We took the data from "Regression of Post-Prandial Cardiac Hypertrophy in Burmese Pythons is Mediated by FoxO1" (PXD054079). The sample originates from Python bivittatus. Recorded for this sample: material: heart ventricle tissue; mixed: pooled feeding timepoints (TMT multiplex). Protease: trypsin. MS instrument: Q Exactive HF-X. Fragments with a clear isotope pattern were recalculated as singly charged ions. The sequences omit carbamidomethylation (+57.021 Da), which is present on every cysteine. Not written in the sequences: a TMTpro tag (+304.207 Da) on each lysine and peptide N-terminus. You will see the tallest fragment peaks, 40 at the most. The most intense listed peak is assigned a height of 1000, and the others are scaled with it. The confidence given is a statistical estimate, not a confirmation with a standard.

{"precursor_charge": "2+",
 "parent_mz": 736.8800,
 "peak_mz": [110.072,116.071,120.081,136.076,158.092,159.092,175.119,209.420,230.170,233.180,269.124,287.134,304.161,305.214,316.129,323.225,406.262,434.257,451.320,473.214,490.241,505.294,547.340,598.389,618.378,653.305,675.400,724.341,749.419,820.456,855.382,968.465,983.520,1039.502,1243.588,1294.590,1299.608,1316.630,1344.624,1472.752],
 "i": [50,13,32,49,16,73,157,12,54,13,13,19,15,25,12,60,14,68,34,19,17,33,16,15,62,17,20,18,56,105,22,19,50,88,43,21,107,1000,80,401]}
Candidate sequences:
#1 EALMAYWER - very high
Intensity explained: 46%; Bond coverage: 8 of 8; Taxon: Python bivittatus; Observed mass: 1471.745 Da; Order not shown by the fragments: none
Labelled peaks: 175.119 (y1), 304.161 (y2), 490.241 (y3), 653.305 (y4), 724.341 (y5), 855.382 (y6), 968.465 (y7), 1039.502 (y8), 434.257 (b1), 505.294 (b2), 618.378 (b3), 749.419 (b4), 820.456 (b5), 983.520 (b6), 158.092 (y1-17), 287.134 (y2-17), 473.214 (y3-17), 406.262 (a1), 1472.752 (prec), 136.076 (immonium Y), 159.092 (immonium W), 305.214 (tag ion)